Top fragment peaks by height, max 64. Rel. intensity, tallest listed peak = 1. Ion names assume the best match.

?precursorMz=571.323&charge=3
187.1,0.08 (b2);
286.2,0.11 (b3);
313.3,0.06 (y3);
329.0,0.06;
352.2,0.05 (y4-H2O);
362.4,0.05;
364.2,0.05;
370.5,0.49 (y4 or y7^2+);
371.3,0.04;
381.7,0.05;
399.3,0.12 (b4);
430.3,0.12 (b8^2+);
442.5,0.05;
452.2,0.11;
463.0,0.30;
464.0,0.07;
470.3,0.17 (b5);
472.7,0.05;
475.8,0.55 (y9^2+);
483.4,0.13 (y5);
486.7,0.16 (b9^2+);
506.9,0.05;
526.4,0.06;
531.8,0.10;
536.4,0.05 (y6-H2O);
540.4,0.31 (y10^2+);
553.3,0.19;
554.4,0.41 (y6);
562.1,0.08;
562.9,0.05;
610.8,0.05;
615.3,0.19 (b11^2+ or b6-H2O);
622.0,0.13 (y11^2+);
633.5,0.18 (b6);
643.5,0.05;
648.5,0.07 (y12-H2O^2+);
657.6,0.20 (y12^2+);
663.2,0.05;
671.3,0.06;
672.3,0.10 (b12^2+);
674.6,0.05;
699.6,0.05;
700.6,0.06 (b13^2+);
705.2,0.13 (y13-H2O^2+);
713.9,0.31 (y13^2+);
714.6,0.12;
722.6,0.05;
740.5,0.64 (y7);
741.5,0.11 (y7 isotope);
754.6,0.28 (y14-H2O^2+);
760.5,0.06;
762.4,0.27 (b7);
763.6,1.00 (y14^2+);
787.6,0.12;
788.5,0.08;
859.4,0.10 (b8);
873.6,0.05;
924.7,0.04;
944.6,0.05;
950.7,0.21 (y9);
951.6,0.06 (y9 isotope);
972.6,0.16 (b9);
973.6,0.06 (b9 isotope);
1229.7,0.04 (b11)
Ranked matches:
* SVVIAYEPIWAIGTGK[Label:13C(6)15N(2)] (secure, 99%)
Modified residues: a heavy SILAC label on K16 | Monoisotopic mass: 1710.9436 Da | Cleavages seen: 12 of 15 | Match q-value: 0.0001 | Source protein: Triosephosphate isomerase (tpiA, A6QF83) | Position in protein: 163-178 | Neutral mass: 1710.947 Da | Residues whose order the peaks leave open: S1-V2, T14-K16

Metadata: The sample was taken from Staphylococcus aureus subsp. aureus str. Newman. Enzymatic digestion was performed using trypsin. Fragmentation mode: CID. Expect fragment mass errors of up to 0.5 m/z.